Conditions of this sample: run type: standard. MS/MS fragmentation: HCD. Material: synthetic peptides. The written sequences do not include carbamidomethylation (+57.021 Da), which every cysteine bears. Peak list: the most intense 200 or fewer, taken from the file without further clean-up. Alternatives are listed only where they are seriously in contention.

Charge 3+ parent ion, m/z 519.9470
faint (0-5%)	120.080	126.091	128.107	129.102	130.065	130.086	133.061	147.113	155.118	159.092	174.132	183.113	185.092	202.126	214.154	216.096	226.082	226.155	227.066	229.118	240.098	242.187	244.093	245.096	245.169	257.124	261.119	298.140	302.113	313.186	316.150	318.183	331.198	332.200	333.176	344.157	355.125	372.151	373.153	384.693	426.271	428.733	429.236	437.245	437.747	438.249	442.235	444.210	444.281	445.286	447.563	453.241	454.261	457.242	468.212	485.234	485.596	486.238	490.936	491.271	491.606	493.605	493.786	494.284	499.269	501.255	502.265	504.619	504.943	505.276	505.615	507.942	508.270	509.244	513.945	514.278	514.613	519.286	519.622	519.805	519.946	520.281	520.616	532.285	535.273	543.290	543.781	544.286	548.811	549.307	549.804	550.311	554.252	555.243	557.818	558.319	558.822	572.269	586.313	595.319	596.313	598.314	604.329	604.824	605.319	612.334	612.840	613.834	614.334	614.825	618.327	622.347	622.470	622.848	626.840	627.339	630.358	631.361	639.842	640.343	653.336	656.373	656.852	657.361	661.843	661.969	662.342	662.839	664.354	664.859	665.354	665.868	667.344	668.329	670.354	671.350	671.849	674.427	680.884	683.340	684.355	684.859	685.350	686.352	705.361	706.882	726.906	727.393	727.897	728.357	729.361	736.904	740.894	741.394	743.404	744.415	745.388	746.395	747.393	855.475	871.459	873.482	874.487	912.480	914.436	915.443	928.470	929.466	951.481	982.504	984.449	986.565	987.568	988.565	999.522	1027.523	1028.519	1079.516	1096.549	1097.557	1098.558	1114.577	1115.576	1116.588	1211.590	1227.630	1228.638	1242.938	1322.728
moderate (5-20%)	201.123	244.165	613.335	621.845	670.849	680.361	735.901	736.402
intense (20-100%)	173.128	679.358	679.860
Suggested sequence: SLDQQIKDWLSPK, probability 99%
Formula: C70H112N18O22; Precursor error: -0.4 ppm; Backbone bonds with an ion: 12 of 12; Precursor neutral mass: 1556.819 Da; Order taken from the database: none
Marked peaks: 129.10 -> y1-H2O; 130.09 -> y1-NH3; 147.11 -> y1; 159.09 -> imm. W; 173.13 -> a2; 174.13 -> a2 M+1; 183.11 -> b2-H2O; 185.09 -> internal-SP; 201.12 -> b2; 202.13 -> b2 M+1; 216.10 -> internal-DQ-CO; 226.16 -> y2-H2O; 229.12 -> internal-LD; 242.19 -> internal-IK; 244.09 -> internal-DQ; 244.17 -> y2; 245.10 -> internal-DQ M+1; 245.17 -> y2 M+1; 257.12 -> internal-QQ; 298.14 -> b3-H2O; 302.11 -> internal-DW; 313.19 -> y3-H2O; 316.15 -> b3; 331.20 -> y3; 332.20 -> y3 M+1; 372.15 -> internal-DQQ; 373.15 -> internal-DQQ M+1; 426.27 -> y4-H2O; 428.73 -> y7-NH3++; 429.24 -> y7-NH3++ M+1; 437.25 -> y7++; 437.75 -> y7++ M+1; 438.25 -> y7++ M+2; 444.21 -> b4; 444.28 -> y4; 445.29 -> y4 M+1; 453.24 -> y11+++; 485.23 -> internal-LDQQ; 486.24 -> internal-LDQQ M+1; 490.94 -> y12+++; 491.27 -> y12+++ M+1; 491.61 -> y12+++ M+2; 493.79 -> y8++; 494.28 -> y8++ M+1; 513.95 -> p-H2O+++; 514.28 -> p-H2O+++ M+1; 514.61 -> p-H2O+++ M+2; 519.95 -> p+++; 520.28 -> p+++ M+1; 520.62 -> p+++ M+2; 543.29 -> internal-IKDW; 548.81 -> y9-H2O++; 549.31 -> y9-NH3++; 549.80 -> y9-NH3++ M+1; 550.31 -> y9-NH3++ M+2; 554.25 -> b5-H2O; 555.24 -> b5-NH3; 557.82 -> y9++; 558.32 -> y9++ M+1; 558.82 -> y9++ M+2; 572.27 -> b5; 612.84 -> y10-H2O++; 613.34 -> y5-NH3; 614.33 -> y5-NH3 M+1; 621.85 -> y10++; 622.35 -> y10++ M+1; 622.85 -> y10++ M+2; 630.36 -> y5; 631.36 -> y5 M+1; 667.34 -> b6-H2O; 668.33 -> b6-NH3; 670.35 -> y11-H2O++; 670.85 -> y11-NH3++; 671.35 -> y11-NH3++ M+1; 671.85 -> y11-NH3++ M+2; 679.36 -> y11++; 679.86 -> y11++ M+1; 680.36 -> y11++ M+2; 727.39 -> y12-NH3++; 727.90 -> y12-NH3++ M+1; 728.36 -> y6-NH3; 729.36 -> y6-NH3 M+1; 735.90 -> y12++; 736.40 -> y12++ M+1; 736.90 -> y12++ M+2; 745.39 -> y6; 746.40 -> y6 M+1; 747.39 -> y6 M+2; 855.48 -> y7-H2O; 873.48 -> y7; 874.49 -> y7 M+1; 928.47 -> b8; 929.47 -> b8 M+1; 986.57 -> y8; 987.57 -> y8 M+1; 988.57 -> y8 M+2; 1096.55 -> b9-H2O; 1097.56 -> b9-H2O M+1; 1098.56 -> b9-H2O M+2; 1227.63 -> b10; 1228.64 -> b10 M+1